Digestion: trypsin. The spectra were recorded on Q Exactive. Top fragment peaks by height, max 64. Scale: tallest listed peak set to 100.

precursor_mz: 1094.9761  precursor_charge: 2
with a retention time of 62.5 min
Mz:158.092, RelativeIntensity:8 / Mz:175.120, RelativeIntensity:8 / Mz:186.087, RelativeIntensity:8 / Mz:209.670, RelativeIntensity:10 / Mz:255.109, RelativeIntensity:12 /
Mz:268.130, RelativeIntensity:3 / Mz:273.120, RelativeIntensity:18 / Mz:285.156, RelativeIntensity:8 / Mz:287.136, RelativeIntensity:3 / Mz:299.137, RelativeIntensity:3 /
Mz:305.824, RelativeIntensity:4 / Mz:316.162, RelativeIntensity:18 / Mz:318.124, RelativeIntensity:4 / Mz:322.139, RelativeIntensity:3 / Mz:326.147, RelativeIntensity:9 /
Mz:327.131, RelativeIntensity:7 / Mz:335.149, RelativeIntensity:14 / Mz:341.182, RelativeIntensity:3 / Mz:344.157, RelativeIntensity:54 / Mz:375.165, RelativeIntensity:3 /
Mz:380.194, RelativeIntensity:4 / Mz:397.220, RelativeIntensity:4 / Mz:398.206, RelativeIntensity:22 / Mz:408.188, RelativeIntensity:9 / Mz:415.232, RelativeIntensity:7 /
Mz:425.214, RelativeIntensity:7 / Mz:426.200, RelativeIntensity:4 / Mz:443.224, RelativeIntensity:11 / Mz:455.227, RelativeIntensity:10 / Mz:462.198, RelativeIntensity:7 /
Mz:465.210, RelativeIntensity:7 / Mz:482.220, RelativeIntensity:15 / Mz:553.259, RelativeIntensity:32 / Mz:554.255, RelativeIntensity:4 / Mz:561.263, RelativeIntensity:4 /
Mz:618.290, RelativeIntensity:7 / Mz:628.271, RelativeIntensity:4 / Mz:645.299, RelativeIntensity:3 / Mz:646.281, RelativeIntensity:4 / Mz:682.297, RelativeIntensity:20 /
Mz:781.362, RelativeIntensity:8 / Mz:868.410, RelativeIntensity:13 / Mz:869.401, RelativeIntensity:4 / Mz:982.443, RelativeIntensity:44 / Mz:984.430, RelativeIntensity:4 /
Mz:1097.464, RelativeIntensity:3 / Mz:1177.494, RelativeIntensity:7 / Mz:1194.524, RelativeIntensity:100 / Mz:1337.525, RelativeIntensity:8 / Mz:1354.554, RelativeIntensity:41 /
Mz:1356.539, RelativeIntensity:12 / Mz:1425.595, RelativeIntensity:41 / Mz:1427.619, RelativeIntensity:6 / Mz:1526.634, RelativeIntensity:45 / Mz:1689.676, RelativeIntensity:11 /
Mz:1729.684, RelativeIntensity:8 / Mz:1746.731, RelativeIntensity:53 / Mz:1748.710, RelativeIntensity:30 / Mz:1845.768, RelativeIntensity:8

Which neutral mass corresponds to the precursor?
2187.938 Da, calculated as (m/z − 1.00728) × 2.

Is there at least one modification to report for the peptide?
Yes, report carbamidomethylation on C10 and carbamidomethylation on C19.

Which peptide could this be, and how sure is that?
1. GTNAVGYTAC[Carbamidomethyl]PDNSVEAFC[Carbamidomethyl]R (99%)

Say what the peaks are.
{"y(10)": 1194.524, "b(4)": 344.157, "y(15)": 1746.731, "y(13)": 1526.634, "y(8)": 982.443, "y(11)": 1354.554, "y(12)": 1425.595, "y(4)": 553.259, "y(5)": 682.297, "b(3)": 273.120, "a(4)": 316.162, "y(3)": 482.220, "y(2)": 335.149, "y(7)": 868.410, "b(3)-H2O": 255.109, "y(14)": 1689.676, "b(5)": 443.224, "b(4)-H2O": 326.147, "NA internal": 186.087, "y(11)-NH3": 1337.525, "y(1)-NH3": 158.092, "y(15)-NH3": 1729.684, "y(1)": 175.120, "NAV internal": 285.156, "y(16)": 1845.768, "y(6)": 781.362, "b(4)-NH3": 327.131, "y(10)-NH3": 1177.494, "b(5)-H2O": 425.214, "a(5)": 415.232, "b(7)-NH3": 646.281, "b(5)-NH3": 426.200, "y(2)-NH3": 318.124, "TNA internal": 287.136, "y(9)": 1097.464, "b(7)-H2O": 645.299, "GYT internal": 322.139}